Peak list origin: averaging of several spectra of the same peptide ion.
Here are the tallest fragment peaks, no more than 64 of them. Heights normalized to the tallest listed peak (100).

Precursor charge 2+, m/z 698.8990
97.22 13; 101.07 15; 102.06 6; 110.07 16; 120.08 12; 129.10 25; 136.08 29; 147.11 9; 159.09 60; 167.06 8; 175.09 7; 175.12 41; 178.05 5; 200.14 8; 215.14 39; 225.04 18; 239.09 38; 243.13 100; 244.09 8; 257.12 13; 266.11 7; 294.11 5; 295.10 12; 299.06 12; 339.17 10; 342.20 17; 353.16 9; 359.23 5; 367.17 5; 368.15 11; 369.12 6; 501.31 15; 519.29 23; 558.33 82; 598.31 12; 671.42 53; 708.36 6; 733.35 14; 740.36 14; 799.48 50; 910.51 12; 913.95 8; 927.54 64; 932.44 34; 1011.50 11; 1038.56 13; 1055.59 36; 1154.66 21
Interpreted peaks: 175.12 (y1), 501.31 (y5), 558.33 (y6), 671.42 (y7), 799.48 (y8), 927.54 (y9), 1055.59 (y10), 1154.66 (y11), 243.13 (b2), 342.20 (b3), 910.51 (y9-NH3), 1038.56 (y10-NH3), 708.36 (b6-H2O), 215.14 (a2), 257.12 (internal QQ), 101.07 (Q immonium), 102.06 (E immonium)
Best candidate: LEVQQQLGGGIVR
Estimated confidence: 99%
Mods: none
Calculated monoisotopic mass: 1395.7834 Da
Matched intensity: 56%
Backbone bonds with an ion: 8 of 12
Source protein: ATP synthase subunit beta (atpD, P0ABB4)
Protein positions: 41-53
Taxon: Escherichia coli
Order not shown by the fragments: L1-E2, G9-V12

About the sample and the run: The sample was sourced from Escherichia coli. The fragmentation method was HCD.